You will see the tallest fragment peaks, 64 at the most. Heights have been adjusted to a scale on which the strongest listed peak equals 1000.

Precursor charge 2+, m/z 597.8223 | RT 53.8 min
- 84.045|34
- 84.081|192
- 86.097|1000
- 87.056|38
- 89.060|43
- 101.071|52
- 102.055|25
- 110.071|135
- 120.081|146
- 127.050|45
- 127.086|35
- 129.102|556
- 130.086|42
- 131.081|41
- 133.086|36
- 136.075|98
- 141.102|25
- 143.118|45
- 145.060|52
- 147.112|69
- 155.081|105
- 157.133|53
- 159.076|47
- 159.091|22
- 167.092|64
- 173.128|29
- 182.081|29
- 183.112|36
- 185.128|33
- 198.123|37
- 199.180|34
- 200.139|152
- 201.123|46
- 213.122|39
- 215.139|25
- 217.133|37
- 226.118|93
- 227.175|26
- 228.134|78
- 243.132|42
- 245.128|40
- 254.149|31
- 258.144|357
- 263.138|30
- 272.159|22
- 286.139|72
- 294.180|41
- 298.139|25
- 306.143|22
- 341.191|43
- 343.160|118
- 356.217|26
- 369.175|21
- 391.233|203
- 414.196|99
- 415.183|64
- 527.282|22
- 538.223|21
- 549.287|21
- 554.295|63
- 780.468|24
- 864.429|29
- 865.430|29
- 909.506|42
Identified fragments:
147.112	y1 +K
294.180	y2 +F
391.233	y3 +P
554.295	y4 +Y
780.468	y6 +LL
909.506	y7 +E
286.139	b2 +(+57.02)-DL
415.183	b3 +E
129.102	y1-H2O
130.086	y1-NH3
145.060	a1
258.144	a2
199.180	internal LL-CO
215.139	internal LE-CO
217.133	internal PF-CO
227.175	internal LL
243.132	internal LE
245.128	internal PF
356.217	internal LEL
84.045	imm. E-H2O
84.081	imm. K-NH3
86.097	imm. L/I
102.055	imm. E
120.081	imm. F
136.075	imm. Y
First choice: (+57.02)-DLELLYPFK, 75% or anything else, 25%
Observed mass: 1193.630 Da

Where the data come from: Sample conditions: material: liver. Peptides were generated by digestion with trypsin. Ion dissociation was performed by HCD.